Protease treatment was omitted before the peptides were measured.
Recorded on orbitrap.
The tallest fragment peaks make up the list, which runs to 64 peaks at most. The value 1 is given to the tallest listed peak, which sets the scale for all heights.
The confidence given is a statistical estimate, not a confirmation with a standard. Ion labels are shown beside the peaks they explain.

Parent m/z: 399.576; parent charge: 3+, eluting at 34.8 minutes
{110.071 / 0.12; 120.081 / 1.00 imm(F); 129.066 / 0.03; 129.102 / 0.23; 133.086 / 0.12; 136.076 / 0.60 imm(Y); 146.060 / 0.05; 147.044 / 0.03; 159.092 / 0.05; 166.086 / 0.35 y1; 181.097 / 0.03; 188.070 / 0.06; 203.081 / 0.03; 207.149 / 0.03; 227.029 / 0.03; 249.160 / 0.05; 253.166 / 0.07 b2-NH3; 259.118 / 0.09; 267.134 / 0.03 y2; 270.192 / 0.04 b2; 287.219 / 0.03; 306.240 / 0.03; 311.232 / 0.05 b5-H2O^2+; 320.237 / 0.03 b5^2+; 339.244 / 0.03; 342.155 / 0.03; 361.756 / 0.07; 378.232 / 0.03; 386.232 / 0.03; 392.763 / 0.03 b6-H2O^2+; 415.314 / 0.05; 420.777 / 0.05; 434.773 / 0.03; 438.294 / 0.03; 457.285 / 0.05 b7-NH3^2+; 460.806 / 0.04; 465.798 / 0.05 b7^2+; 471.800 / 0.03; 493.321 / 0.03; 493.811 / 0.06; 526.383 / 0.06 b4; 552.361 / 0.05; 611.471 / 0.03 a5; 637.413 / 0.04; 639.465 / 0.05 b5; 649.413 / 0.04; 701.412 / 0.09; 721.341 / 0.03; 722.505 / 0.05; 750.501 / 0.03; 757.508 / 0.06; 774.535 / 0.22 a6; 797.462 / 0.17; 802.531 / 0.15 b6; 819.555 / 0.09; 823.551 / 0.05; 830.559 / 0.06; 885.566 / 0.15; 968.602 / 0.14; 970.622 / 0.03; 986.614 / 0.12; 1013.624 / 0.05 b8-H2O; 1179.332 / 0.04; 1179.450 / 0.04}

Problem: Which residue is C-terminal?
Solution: Phenylalanine, F.

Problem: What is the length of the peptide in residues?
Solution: Residue count: 9.

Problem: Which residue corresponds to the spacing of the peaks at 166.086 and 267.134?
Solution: That is a gap of 101.048, so it matches threonine (T) (residue mass 101.048).

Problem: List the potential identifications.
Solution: LRKKLYQTF
Match confidence: 0.99

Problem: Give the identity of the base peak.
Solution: The ion at m/z 120.081 is imm(F), corresponding to the immonium ion of phenylalanine.

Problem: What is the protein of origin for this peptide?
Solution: Centriole and centriolar satellite protein OFD1 (OFD1, O75665), residues 19 to 27.

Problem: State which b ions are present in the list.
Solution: b2, b4, b5, b6 and b7.

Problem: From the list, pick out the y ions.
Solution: y1 and y2.